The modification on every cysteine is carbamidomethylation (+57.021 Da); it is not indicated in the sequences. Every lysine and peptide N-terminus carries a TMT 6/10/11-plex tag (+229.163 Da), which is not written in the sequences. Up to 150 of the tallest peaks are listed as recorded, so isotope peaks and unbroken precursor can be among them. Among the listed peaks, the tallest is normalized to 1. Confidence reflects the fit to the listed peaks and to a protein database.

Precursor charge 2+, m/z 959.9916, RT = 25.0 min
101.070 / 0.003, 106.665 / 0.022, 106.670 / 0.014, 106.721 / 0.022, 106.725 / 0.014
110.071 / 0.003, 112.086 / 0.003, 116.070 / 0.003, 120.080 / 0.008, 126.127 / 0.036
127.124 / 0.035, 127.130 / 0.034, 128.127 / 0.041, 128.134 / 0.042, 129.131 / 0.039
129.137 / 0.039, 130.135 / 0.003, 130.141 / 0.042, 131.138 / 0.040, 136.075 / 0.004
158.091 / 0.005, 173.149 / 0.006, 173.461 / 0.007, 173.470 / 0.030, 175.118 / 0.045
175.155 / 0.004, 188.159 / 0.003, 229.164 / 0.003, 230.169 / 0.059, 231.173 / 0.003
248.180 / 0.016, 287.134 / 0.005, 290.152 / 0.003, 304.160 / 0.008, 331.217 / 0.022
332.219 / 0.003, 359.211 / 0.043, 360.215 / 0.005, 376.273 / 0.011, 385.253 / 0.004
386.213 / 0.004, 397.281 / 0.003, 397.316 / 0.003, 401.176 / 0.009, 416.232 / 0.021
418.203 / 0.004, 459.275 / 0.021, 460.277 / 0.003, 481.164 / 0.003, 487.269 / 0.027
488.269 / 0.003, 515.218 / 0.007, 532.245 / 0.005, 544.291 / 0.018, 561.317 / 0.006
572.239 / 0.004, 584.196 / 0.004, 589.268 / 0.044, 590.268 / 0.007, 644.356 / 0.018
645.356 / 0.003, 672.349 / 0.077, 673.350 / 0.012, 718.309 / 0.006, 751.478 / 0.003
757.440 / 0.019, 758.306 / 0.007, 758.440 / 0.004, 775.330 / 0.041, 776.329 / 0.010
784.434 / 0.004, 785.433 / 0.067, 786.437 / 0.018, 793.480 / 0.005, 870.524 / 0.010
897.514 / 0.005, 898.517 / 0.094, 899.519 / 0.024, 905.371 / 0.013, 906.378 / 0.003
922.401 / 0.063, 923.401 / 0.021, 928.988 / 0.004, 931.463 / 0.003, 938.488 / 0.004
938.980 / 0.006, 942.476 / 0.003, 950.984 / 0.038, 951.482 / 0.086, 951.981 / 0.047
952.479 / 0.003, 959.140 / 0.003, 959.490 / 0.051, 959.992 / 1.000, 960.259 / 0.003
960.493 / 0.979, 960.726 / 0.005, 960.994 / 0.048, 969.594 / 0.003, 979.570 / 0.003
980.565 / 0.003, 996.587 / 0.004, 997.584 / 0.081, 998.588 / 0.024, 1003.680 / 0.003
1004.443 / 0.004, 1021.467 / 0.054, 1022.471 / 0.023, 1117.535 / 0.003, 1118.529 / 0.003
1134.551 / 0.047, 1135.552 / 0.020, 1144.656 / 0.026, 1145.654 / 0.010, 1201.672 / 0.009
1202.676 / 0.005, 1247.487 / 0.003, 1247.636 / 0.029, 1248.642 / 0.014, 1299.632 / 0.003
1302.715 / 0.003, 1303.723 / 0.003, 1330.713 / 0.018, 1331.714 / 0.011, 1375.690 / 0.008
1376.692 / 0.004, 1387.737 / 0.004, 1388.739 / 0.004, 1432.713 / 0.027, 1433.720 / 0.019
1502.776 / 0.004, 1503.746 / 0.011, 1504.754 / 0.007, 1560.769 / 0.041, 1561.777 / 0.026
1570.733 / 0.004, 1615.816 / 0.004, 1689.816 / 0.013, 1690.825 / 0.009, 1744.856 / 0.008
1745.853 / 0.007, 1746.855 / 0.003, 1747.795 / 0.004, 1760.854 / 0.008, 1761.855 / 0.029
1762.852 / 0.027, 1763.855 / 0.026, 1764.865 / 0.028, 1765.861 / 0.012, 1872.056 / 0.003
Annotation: 101.070 imm Q, 112.086 imm R-NH3, 120.080 imm F, 126.127 reporter, 127.124 reporter, 127.130 reporter, 128.127 reporter, 128.134 reporter, 129.131 reporter, 129.137 reporter, 130.135 reporter, 130.141 reporter, 131.138 reporter, 158.091 y1-NH3, 175.118 y1, 230.169 whole tag, 231.173 whole tag 13C, 287.134 y2-NH3, 304.160 y2, 331.217 a1, 332.219 a1 13C, 359.211 b1, 360.215 b1 13C, 401.176 y3-NH3, 416.232 b2, 418.203 y3, 459.275 a3, 460.277 a3 13C, 487.269 b3, 488.269 b3 13C, 515.218 y4-NH3, 532.245 y4, 544.291 b4, 572.239 y5-NH3, 589.268 y5, 590.268 y5 13C, 644.356 a5, 645.356 a5 13C, 672.349 b5, 673.350 b5 13C, 718.309 y6, 757.440 a6, 758.306 y7-NH3, 758.440 a6 13C, 775.330 y7, 776.329 y7 13C, 785.433 b6, 786.437 b6 13C, 870.524 a7, 898.517 b7, 899.519 b7 13C, 905.371 y8-NH3, 906.378 y8-NH3 13C, 922.401 y8, 923.401 y8 13C, 950.984 p-H2O++, 951.482 p-NH3++, 951.981 p-NH3++ 13C, 952.479 p-NH3++ 13C2, 959.992 p++, 960.493 p++ 13C, 960.994 p++ 13C2, 969.594 a8, 979.570 b8-H2O, 980.565 b8-H2O 13C, 997.584 b8, 998.588 b8 13C, 1004.443 y9-NH3, 1021.467 y9, 1022.471 y9 13C, 1134.551 y10, 1135.552 y10 13C, 1144.656 b9, 1145.654 b9 13C, 1201.672 b10, 1202.676 b10 13C, 1247.636 y11, 1248.642 y11 13C, 1302.715 a11, 1303.723 a11 13C, 1330.713 b11, 1331.714 b11 13C, 1375.690 y12, 1376.692 y12 13C, 1387.737 b12, 1388.739 b12 13C, 1432.713 y13, 1433.720 y13 13C, 1503.746 y14, 1504.754 y14 13C, 1560.769 y15, 1561.777 y15 13C, 1615.816 b14, 1744.856 b15, 1745.853 b15 13C, 1746.855 b15 13C2
Hits:
* EGAGQLLVFGEGNNER (confidence 99%)
PTMs: only the fixed ones
Chemical formula: C79[13C]4H132N23[15N]O28
Bonds covered: 15 of 15
Neutral mass: 1917.969 Da
Order not fixed by the main ion series: none

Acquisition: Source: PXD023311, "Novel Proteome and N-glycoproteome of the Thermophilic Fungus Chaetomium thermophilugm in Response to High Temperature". The specimen is from Thermochaetoides thermophila. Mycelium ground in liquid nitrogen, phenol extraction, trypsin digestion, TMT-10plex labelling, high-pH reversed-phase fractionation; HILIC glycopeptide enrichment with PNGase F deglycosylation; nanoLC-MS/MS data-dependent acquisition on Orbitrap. Recorded for this sample: strain: CGMCC 3.17990; material: mycelium; medium: CCM medium; time: 3 days growth; temperature: 30, 50 and 55 °C mixed in one TMT set; fraction: 11. Digestion enzyme: trypsin. Spectra were acquired by HCD fragmentation; the instrument was Q Exactive Plus.